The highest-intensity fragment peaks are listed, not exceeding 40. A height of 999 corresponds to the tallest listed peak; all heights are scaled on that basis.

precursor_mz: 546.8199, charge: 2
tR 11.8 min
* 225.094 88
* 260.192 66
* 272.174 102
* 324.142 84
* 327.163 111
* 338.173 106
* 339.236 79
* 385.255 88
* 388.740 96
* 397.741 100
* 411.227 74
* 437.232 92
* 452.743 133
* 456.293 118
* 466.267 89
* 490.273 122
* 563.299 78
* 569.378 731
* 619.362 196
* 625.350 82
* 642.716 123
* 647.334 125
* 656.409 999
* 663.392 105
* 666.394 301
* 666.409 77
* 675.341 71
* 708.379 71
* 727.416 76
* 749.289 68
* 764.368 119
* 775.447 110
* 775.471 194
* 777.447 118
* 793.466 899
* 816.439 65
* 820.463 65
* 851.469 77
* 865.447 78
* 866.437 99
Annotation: y2 (272.174) | y3 (385.255) | y4 (456.293) | y5 (569.378) | y6 (656.409) | y7 (793.466) | y8++ (490.273) | b3 (437.232) | b6 (708.379) | y7-H2O (775.447)
Leading candidate: IWHSLALPR
Conf.: 0.99
Mods: none
Elemental formula: C52H81N15O11
Monoisotopic mass: 1091.6240 Da
Precursor mass error: +1.1 ppm
Explained intensity: 51%
Backbone bonds with an ion: 7 of 8
Protein: BBSome complex member BBS5 (Bbs5, Q9CZQ9)
Position in protein: 58-66
Protein's organism: Mus musculus
Peptide ends: one end was not made by the enzyme

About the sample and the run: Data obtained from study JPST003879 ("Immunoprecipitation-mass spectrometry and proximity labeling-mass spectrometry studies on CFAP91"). Source organism: Mus musculus. Sample conditions: method: nanoLC-MS/MS, timsTOF Pro. Digest: trypsin.